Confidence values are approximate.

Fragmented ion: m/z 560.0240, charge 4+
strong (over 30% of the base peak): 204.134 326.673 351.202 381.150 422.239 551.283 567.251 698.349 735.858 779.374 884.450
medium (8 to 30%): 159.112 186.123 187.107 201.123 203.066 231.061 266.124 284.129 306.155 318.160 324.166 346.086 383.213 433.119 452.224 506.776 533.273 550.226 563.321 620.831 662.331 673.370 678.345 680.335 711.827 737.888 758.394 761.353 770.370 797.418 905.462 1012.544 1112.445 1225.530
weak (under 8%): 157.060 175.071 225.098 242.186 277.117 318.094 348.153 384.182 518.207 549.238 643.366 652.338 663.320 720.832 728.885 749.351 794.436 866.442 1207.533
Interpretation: SVHQDLSDDDIKSVFEAFGK
Certainty: 0.99
Other possibilities: none found
Theoretical neutral mass: 2236.0648 Da | Share of listed intensity explained: 82% | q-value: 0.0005 | Neutral mass: 2236.067 Da | Residues whose order the peaks leave open: S1-V2, G19-K20
Labelled peaks: 567.25 b5, 204.13 y2, 884.45 y8, 779.37 y14^2+, 422.24 y4, 351.20 y3, 735.86 y13^2+, 551.28 y5, 381.15 int(HQD), 698.35 y6, 680.34 b6, 1012.54 y9, 678.35 y12^2+, 159.11 a2, 324.17 b3, 433.12 int(SDDD), 346.09 int(DDD), 284.13 b5^2+, 506.78 y9^2+, 203.07 int(SD), 563.32 y10^2+, 620.83 y11^2+, 797.42 y7, 452.22 b4, 186.12 y2-18, 266.12 int(HQ), 711.83 b13-18^2+, 1225.53 b11, 231.06 int(DD), 306.16 b3-18, 662.33 b6-18, 1112.45 b10, 187.11 b2, 770.37 b14^2+, 550.23 b5-17, 201.12 int(LS), 533.27 y5-18, 652.34 a6, 277.12 int(FE), 242.19 int(IK), 318.09 int(SDD), 348.15 int(FEA), 720.83 b13^2+, 175.07 int(SD-28), 549.24 b5-18, 749.35 b7-18, 866.44 y8-18

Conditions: Species in the dataset: Homo sapiens and Mus musculus. Proteins were digested with trypsin. Spectrometer: Q Exactive.